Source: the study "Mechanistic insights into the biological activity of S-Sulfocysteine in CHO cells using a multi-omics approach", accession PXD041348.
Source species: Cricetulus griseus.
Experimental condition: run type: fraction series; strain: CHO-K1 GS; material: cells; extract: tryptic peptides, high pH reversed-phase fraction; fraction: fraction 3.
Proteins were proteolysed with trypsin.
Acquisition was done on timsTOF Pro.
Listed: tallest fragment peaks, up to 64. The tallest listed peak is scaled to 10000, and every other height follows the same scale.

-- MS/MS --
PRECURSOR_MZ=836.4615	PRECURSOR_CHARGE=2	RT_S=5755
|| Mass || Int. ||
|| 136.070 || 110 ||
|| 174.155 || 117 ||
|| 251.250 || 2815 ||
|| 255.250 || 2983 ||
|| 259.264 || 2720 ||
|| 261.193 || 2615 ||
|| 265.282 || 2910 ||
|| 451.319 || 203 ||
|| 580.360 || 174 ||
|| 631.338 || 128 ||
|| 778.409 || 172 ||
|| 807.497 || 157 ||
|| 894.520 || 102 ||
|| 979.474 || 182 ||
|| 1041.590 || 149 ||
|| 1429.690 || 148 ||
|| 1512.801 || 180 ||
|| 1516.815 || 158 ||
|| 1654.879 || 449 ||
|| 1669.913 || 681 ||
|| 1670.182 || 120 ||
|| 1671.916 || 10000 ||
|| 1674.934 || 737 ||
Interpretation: [TMTpro]-GGPDFSNLEK[TMTpro]
Estimated confidence: 0.85
PTMs: a TMTpro tag on the N-terminus and a TMTpro tag on K10
Molecular formula: C62[13C]14H120N14[15N]4O23
Theoretical neutral mass: 1670.9125 Da
Precursor error: -2.4 ppm
Backbone bonds with an ion: 6 of 9
Observed mass: 1670.908 Da
Residues the ladder does not order: G1-D4
Peak labels:
ion	m/z
y_1	451.319
y_2	580.360
b_4	631.338
b_5	778.409
y_4	807.497
y_5	894.520
b_7	979.474
y_6	1041.590
p	1671.916